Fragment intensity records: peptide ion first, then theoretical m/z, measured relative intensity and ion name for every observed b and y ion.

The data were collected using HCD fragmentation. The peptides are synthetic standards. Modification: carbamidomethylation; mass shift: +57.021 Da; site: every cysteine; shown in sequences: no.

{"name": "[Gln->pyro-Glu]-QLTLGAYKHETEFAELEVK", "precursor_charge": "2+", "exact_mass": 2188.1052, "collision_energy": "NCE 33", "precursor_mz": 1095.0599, "mz_array": [147.1128,225.1234,246.1812,326.1711,375.2238,439.2551,488.3079,496.2766,562.7904,567.3137,613.3142,617.3505,666.3275,677.8355,688.3876,730.3770,751.3698,786.8883,811.9067,835.4560,847.4252,851.4096,858.4720,875.9360,907.9516,932.4780,964.4986,972.4729,983.0018,995.5309,1022.0071,1065.5463,1124.5735,1194.5889,1225.6212,1331.6478,1354.6637,1459.7427,1501.7322,1572.7693,1622.8060,1701.8119,1750.8646,1814.8960,1943.9385], "intensity_array": [0.310,0.050,0.580,0.350,0.200,0.340,0.280,1.000,0.020,0.400,0.040,0.100,0.070,0.100,0.100,0.090,0.100,0.120,0.040,0.090,0.020,0.270,0.010,0.050,0.080,0.020,0.050,0.140,0.020,0.020,0.020,0.100,0.110,0.120,0.040,0.240,0.080,0.070,0.070,0.050,0.040,0.070,0.020,0.030,0.020], "assignment": ["y1","b2","y2","b3","y3","b4","y4","b5","b10^2+","b6","b11^2+","y5","y11^2+","b12^2+","y6","b7","b13^2+","b14^2+","y13^2+","y7","y14^2+","b15^2+","b8","y15^2+","b16^2+","y16^2+","y8","b17^2+","y17^2+","b9","b18^2+","y9","b10","y10","b11","y11","b12","y12","b13","b14","y13","b15","y15","b16","b17"]}

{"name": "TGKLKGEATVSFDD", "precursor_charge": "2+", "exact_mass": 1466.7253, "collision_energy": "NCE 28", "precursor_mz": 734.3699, "mz_array": [134.0448,159.0764,249.0717,287.1714,396.1401,400.2554,443.7533,483.1722,493.2875,536.8035,582.2406,610.3377,667.8512,785.4516,886.4993,985.5677,1072.5997,1181.5685,1219.6681], "intensity_array": [0.114,0.057,0.571,0.114,0.286,0.200,0.086,0.314,0.143,0.286,0.143,0.200,1.000,0.200,0.229,0.628,0.343,0.171,0.114], "assignment": ["y1","b2","y2","b3","y3","b4","b9^2+","y4","b10^2+","b11^2+","y5","b12^2+","b13^2+","b8","b9","b10","b11","y11","b12"]}

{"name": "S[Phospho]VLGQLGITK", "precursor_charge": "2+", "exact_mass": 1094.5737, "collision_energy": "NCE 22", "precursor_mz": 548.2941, "mz_array": [147.1128,248.1605,267.0740,361.2445,380.1581,415.2607,418.2660,437.1796,464.7949,531.3501,565.2382,659.4086,678.3222,716.4301,829.5142,848.4277,928.5826], "intensity_array": [0.060,0.160,0.210,0.040,0.220,0.430,0.150,0.020,0.010,0.150,0.020,0.110,0.020,1.000,0.630,0.010,0.020], "assignment": ["y1","y2","b2","y3","b3","y8^2+","y4","b4","y9^2+","y5","b5","y6","b6","y7","y8","b8","y9"]}

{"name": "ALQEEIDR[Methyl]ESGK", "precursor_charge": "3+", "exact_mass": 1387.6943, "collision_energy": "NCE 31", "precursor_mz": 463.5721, "mz_array": [147.1128,185.1284,204.1343,291.1663,295.6665,313.1870,353.1799,409.7220,420.2089,474.2433,538.7646,590.3256,602.7938,659.3359,705.3526,818.4366,947.4792,1076.5219], "intensity_array": [0.350,0.770,0.400,0.470,0.190,0.100,0.260,0.420,0.110,0.540,1.000,0.500,0.680,0.190,0.550,0.430,0.490,0.190], "assignment": ["y1","b2","y2","y3","y5^2+","b3","y6^2+","y7^2+","y4","y8^2+","y9^2+","y5","y10^2+","y11^2+","y6","y7","y8","y9"]}

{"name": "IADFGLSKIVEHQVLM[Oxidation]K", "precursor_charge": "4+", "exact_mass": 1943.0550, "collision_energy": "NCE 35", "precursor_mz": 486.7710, "mz_array": [147.1128,185.1284,294.1482,386.2127,407.2323,499.9534,500.2682,506.3007,548.9763,617.3293,620.8577,634.3593,664.3738,720.9158,749.4265,771.4182,832.4564,900.4608,999.5292,1112.6133], "intensity_array": [0.500,0.440,1.000,0.190,0.530,0.150,0.150,0.500,0.430,0.380,0.180,0.170,0.520,0.220,0.720,0.420,0.150,0.160,0.330,0.220], "assignment": ["y1","b2","y2","y6^2+","y3","y13^3+","y8^2+","y4","y14^3+","b6","y10^2+","y5","y11^2+","y12^2+","y13^2+","y6","b8","y7","y8","y9"]}

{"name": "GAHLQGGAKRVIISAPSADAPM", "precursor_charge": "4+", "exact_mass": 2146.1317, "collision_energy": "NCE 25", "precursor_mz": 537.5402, "mz_array": [150.0583,247.1111,266.1248,318.1482,379.2088,487.2879,507.2674,519.6389,548.6495,572.3286,594.8516,610.6709,634.3499,651.3937,694.9097,730.4282,822.4706,857.9892,915.5027], "intensity_array": [0.020,1.000,0.020,0.030,0.020,0.040,0.010,0.040,0.100,0.040,0.030,0.820,0.170,0.050,0.030,0.390,0.070,0.030,0.360], "assignment": ["y1","y2","b3","y3","b4","b15^3+","b5","b16^3+","b17^3+","b18^3+","b12^2+","b19^3+","b20^3+","b13^2+","b14^2+","b15^2+","b17^2+","b18^2+","b19^2+"]}

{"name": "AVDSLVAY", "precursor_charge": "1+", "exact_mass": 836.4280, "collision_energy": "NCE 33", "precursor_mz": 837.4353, "mz_array": [171.1128,182.0812,253.1183,286.1397,352.1867,373.1718,465.2708,486.2558,585.3243,656.3614], "intensity_array": [0.540,0.070,0.120,0.440,0.080,0.850,0.030,1.000,0.180,0.050], "assignment": ["b2","y1","y2","b3","y3","b4","y4","b5","b6","b7"]}